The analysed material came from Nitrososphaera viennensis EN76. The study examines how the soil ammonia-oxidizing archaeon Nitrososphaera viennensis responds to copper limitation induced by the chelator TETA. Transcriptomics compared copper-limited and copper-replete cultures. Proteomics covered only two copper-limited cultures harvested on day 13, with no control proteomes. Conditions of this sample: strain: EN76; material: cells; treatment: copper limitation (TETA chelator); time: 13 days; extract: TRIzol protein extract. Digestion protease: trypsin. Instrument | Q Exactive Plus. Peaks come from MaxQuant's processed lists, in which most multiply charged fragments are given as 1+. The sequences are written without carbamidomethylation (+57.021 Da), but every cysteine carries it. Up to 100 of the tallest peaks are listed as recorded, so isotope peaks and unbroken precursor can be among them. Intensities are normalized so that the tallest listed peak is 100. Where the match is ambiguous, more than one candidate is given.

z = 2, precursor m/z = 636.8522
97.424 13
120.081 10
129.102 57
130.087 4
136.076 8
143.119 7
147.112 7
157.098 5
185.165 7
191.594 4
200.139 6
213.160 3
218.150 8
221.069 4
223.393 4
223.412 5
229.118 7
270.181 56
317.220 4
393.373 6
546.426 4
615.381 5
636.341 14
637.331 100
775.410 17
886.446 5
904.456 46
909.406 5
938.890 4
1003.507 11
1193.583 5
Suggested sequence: VGLVECANLVAK [99%]
Molecular formula: C55H97N15O17S; Monoisotopic mass: 1271.6908 Da; Protein: Putative peptidase M20 (NVIE_028190, A0A060HNP7); Position in protein: 57-68; Taxon: Nitrososphaera viennensis; Observed mass: 1271.690 Da; Stretches of unproven order: V1-G2, A7-L9
Assigned peaks:
| m/z | ion |
|---|---|
| 129.10 | a2 |
| 130.09 | y1-NH3 |
| 147.11 | y1 |
| 157.10 | b2 |
| 185.17 | int LV-CO |
| 200.14 | y2-H2O |
| 213.16 | int LV |
| 218.15 | y2 |
| 229.12 | int VE |
| 270.18 | b3 |
| 317.22 | y3 |
| 615.38 | y6 |
| 775.41 | y7 |
| 886.45 | y8-H2O |
| 904.46 | y8 |
| 1003.51 | y9 |